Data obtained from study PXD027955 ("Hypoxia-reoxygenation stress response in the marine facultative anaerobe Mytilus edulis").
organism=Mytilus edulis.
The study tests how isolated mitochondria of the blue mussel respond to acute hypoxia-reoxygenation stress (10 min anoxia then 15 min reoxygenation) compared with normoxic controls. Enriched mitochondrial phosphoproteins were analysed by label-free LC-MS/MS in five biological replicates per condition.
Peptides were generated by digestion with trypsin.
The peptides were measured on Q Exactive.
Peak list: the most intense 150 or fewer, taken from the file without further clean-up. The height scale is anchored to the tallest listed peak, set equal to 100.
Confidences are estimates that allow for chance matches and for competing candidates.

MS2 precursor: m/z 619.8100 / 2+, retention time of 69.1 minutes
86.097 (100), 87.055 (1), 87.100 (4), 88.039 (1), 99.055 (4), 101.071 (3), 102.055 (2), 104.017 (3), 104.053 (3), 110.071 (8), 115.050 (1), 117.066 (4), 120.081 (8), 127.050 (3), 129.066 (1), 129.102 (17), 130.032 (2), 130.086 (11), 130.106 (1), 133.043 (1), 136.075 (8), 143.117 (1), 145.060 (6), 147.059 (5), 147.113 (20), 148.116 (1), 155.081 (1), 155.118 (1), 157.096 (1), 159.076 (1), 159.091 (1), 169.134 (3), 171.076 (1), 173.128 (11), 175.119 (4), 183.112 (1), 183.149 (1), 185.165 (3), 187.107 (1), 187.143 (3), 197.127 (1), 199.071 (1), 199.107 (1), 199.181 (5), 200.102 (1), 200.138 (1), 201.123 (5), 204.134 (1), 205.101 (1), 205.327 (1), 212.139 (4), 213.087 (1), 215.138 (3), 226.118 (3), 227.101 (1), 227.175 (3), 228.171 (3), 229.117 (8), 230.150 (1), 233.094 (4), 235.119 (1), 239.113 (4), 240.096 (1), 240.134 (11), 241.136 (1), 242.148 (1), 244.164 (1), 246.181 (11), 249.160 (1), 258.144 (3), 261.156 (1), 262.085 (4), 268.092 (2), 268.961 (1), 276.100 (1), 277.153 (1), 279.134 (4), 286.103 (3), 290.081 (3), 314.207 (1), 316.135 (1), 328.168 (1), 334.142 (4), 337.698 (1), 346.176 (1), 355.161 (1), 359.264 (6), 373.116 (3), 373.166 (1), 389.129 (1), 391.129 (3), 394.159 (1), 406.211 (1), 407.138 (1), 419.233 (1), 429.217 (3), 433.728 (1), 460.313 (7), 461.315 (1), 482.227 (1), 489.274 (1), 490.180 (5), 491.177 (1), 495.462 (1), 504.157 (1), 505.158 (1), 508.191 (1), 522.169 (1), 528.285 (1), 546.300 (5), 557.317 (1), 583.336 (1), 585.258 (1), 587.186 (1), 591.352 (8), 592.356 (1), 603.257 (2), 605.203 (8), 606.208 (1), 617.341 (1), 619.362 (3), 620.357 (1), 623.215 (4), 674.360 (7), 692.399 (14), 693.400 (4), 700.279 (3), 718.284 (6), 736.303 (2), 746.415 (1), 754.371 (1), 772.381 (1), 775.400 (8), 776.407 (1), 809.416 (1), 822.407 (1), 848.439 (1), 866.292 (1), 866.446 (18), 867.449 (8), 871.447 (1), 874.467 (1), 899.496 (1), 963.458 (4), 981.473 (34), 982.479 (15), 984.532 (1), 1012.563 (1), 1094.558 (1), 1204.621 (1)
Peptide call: GSIDC(pam)TMTIVK (high)
Modified residues: propionamide on C5
Formula: C51H91N13O18S2
Monoisotopic mass: 1237.6046 Da
Precursor mass error: +0.6 ppm
Matched intensity: 67%
Bond coverage: 9 of 10
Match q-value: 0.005
Source protein: ADP/ATP translocase (MEDL_43957, A0A8S3TBB4)
Position in protein: 273-283
Taxon: Mytilus edulis
Residues whose order the peaks leave open: G1-S2
Annotated peaks: [(147.113, "y1"), (246.181, "y2"), (359.264, "y3"), (460.313, "y4"), (591.352, "y5"), (692.399, "y6"), (866.446, "y7"), (433.728, "y7^2+"), (981.473, "y8"), (1094.558, "y9"), (145.060, "b2"), (258.144, "b3"), (129.102, "y1-H2O"), (130.086, "y1-NH3"), (228.171, "y2-H2O"), (337.698, "y6-H2O^2+"), (848.439, "y7-H2O"), (963.458, "y8-H2O"), (127.050, "b2-H2O"), (240.134, "b3-H2O"), (355.161, "b4-H2O"), (117.066, "a2"), (230.150, "a3"), (173.128, "int SI-CO"), (183.112, "int SI-H2O"), (187.143, "int TI-CO"), (197.127, "int TI-H2O"), (201.123, "int SI"), (205.101, "int TM-CO"), (215.138, "int TI"), (229.117, "int ID"), (233.094, "int TM"), (262.085, "int DC(pam)-CO"), (276.100, "int C(pam)T"), (290.081, "int DC(pam)"), (314.207, "int TIV"), (316.135, "int TMT-H2O"), (328.168, "int MTI-H2O"), (334.142, "int TMT"), (346.176, "int MTI"), (373.116, "int DC(pam)T-H2O"), (389.129, "int C(pam)TM-H2O"), (391.129, "int DC(pam)T"), (407.138, "int C(pam)TM"), (508.191, "int C(pam)TMT"), (522.169, "int DC(pam)TM"), (86.097, "imm L/I"), (88.039, "imm D"), (104.053, "imm M"), (87.100, "imm L/I M+1"), (130.106, "y1-H2O M+1"), (148.116, "y1 M+1"), (241.136, "b3-H2O M+1"), (461.315, "y4 M+1"), (592.356, "y5 M+1"), (693.400, "y6 M+1"), (867.449, "y7 M+1"), (982.479, "y8 M+1")]